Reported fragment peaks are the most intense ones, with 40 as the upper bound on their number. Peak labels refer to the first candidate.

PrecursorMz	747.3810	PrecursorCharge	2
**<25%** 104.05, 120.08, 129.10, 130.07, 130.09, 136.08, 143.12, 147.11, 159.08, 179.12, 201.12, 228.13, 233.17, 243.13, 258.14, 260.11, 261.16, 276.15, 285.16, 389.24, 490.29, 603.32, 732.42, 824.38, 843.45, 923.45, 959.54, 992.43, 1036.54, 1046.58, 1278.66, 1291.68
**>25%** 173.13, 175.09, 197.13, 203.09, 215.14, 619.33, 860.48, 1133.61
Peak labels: 104.05 Imm-M, 129.10 y1-H2O+, 130.09 y1-NH3+, 147.11 y1+, 159.08 internal GT, 175.09 a2+, 197.13 internal TL-H2O, 203.09 b2+, 215.14 internal TL, 228.13 internal VQ, 243.13 internal IE, 258.14 y2-H2O+, 260.11 b3+, 276.15 y2+, 389.24 y3+, 490.29 y4+, 619.33 y5+, 732.42 y6+, 843.45 y7-NH3+, 860.48 y7+, 959.54 y8+, 1046.58 y9+, 1133.61 y10+, 1291.68 y12+
Sequence: MAGTSSVQIETLEK
Chance of being right: 99%
PTMs: none
Formula: C62H108N16O24S
Calculated mass: 1492.7443 Da
Share of listed intensity explained: 75%
Backbone bonds with an ion: 12 of 13
Protein: Tellurite associated resistance protein (CD630_16390, Q186J3)
Protein positions: 324-337
Taxon: Clostridioides difficile
Neutral mass: 1492.747 Da
Residues whose order the peaks leave open: M1-A2

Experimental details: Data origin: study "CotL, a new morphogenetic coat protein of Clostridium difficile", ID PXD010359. The sample originates from Clostridioides difficile 630. The sample: strain: 630; material: spores; extract: total spore proteins, urea 8 M. Digestion enzyme: trypsin. Tandem mass spectra were obtained on Q Exactive HF by means of HCD fragmentation.